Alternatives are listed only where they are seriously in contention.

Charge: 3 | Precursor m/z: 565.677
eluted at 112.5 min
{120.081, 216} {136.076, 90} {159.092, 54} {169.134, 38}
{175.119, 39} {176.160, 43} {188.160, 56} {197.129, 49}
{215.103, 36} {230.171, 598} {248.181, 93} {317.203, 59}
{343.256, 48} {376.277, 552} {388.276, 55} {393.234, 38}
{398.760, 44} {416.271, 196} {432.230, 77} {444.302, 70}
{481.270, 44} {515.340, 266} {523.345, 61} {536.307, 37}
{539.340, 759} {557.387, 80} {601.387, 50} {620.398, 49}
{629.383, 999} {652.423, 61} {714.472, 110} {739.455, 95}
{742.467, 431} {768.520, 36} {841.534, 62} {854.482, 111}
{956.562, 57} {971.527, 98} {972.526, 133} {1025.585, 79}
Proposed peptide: [TMT6plex]-SVVNLVDSIYK[TMT6plex] (0.99)
Mods: a TMT 6/10/11-plex tag on the N-terminus and a TMT 6/10/11-plex tag on K11; Molecular formula: C72[13C]8H133N15[15N]2O22; Calculated mass: 1694.0020 Da; Share of listed intensity explained: 77%; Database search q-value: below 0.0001; Protein: Disintegrin and metalloproteinase domain-containing protein 23 (Adam23, Q9R1V7); Position in protein: 325-335; Precursor neutral mass: 1694.009 Da; Order not shown by the fragments: none
Assigned peaks: imm Y = 136.076 | int VD = 215.103 | tag ion = 230.171 | b1 = 317.203 | y1 = 376.277 | a2 = 388.276 | b2 = 416.271 | b3 = 515.340 | y2 = 539.340 | a4 = 601.387 | b4 = 629.383 | y3 = 652.423 | a5 = 714.472 | y4 = 739.455 | b5 = 742.467 | b6 = 841.534 | y5 = 854.482 | b7 = 956.562 | b8-H2O = 1025.585

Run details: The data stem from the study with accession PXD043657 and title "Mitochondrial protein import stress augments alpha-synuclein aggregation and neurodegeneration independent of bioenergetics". The sample originates from Mus musculus. The sample: material: spinal cord, Triton X-100 insoluble fraction; extract: 0.5% Triton X-100 insoluble fraction. Proteolysis was carried out with trypsin. Which instrument? Orbitrap Fusion Lumos.